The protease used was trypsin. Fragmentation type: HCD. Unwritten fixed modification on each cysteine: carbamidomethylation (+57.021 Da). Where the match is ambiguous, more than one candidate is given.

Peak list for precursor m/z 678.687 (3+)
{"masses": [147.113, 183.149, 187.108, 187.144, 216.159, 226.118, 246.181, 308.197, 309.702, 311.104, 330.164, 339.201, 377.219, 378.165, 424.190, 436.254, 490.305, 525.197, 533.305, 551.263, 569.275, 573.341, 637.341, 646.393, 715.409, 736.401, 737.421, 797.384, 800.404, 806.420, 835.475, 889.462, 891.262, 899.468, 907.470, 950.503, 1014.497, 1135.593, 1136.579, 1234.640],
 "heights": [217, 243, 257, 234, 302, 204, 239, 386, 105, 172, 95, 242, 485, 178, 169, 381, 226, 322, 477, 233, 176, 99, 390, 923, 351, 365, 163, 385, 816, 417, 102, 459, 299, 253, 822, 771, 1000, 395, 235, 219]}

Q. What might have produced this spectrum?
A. LPQPPICTIDVYM[Oxidation]IMVK
ID confidence: 0.90
Other possibilities: PLQPPICTIDVYM[Oxidation]IMVK (confidence 0.05)

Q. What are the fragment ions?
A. 147.113 (y1); 246.181 (y2); 377.219 (y3); 490.305 (y4); 637.341 (y5); 800.404 (y6); 899.468 (y7); 1014.497 (y8); 339.201 (b3); 436.254 (b4); 533.305 (b5); 646.393 (b6); 806.420 (b7); 907.470 (b8); 1135.593 (b10); 1234.640 (b11); 573.341 (y5-CH4SO); 736.401 (y6-CH4SO); 835.475 (y7-CH4SO); 950.503 (y8-CH4SO); 889.462 (b8-H2O); 183.149 (a2); 226.118 (int(PQ)); 308.197 (int(PPI)); 311.104 (int(YM[Oxidation])); 330.164 (int(TID)); 378.165 (int(DVY)); 424.190 (int(YM[Oxidation]I)); 525.197 (int(DVYM[Oxidation])); 569.275 (int(PPICT))

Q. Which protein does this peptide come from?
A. Epidermal growth factor receptor (EGFR, P00533), residues 933 to 949; it is shared, with other genes numbering 1.

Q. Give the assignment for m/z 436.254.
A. m/z: 436.254 | Ion: b4 | Description: the first 4 residues (LPQP), charge 1+